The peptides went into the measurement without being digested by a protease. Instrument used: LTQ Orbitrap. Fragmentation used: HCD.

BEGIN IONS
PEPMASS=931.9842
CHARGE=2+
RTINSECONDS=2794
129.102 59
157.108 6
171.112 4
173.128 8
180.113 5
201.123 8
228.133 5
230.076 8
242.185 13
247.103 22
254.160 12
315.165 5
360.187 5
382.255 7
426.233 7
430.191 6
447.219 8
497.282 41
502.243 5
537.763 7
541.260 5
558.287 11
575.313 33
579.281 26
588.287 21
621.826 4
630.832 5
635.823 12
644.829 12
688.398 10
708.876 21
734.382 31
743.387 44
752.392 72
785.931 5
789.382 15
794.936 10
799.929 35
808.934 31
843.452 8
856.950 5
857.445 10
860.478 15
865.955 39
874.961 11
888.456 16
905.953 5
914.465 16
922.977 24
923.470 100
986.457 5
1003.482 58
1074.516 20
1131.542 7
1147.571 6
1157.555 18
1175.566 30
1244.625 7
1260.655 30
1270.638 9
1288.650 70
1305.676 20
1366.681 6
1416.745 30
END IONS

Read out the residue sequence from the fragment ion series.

A precursor at m/z 931.9842 with charge 2+ means a neutral mass of 1861.954 Da.

The y ions, taken from the C-terminus, build up from water plus a proton (19.018):
y2 247.103: +228.085 = tentatively M + P, or N + N, order unknown
y3 360.187: +113.084 = L/I
y4 447.219: +87.032 = S
y5 575.313: +128.094 = K
y6 688.398: +113.085 = L/I
y8 860.478: +172.080 = tentatively A + T, order unknown
y? 1366.681: +506.203 = an unassigned stretch
MH+ minus the last y ion: 496.28 = an unassigned stretch

The b ions, taken from the N-terminus, build up from a proton (1.007):
b2 254.160: +253.153 = tentatively P + R, order unknown
b3 382.255: +128.095 = K
b4 497.282: +115.027 = D
b6 789.382: +292.100 = tentatively E + Y, order unknown
b7 888.456: +99.074 = V
b8 1003.482: +115.026 = D
b9 1074.516: +71.034 = A
b10 1175.566: +101.050 = T
b11 1288.650: +113.084 = L/I
b12 1416.745: +128.095 = K

What the steps support is [gap 253.153]KD[gap 292.100]VDATLKSL[gap 228.085]; they leave the rest open. Mass does not tell L from I, so L stands for either.

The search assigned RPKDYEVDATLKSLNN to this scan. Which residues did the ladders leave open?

253.153: RP, 253.154 by calculation
292.100: YE, 292.106 by calculation
228.085: NN, 228.086 by calculation
The peptide's calculated mass is 1861.953 Da.

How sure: 99%
Interpreted peaks:
173.13,int. SL-CO
201.12,int. SL
228.13,int. LN
230.08,y2-NH3
242.19,int. LK
247.10,y2
254.16,b2
315.17,int. SLN
360.19,y3
382.26,b3
430.19,y4-NH3
447.22,y4
497.28,b4
502.24,b8²⁺
537.76,b9²⁺
558.29,y5-NH3
575.31,y5
579.28,b10-H2O²⁺
588.29,b10²⁺
635.82,b11-H2O²⁺
644.83,b11²⁺
688.40,y6
708.88,b12²⁺
743.39,b13-H2O²⁺
752.39,b13²⁺
789.38,b6
799.93,b14-H2O²⁺
808.93,b14²⁺
843.45,y8-NH3
856.95,b15-H2O²⁺
857.45,b15-NH3²⁺
860.48,y8
865.96,b15²⁺
888.46,b7
922.98,precursor-H2O²⁺
923.47,precursor-NH3²⁺
986.46,b8-NH3
1003.48,b8
1074.52,b9
1147.57,a10
1157.56,b10-H2O
1175.57,b10
1260.66,a11
1270.64,b11-H2O
1288.65,b11
1366.68,y12
1416.75,b12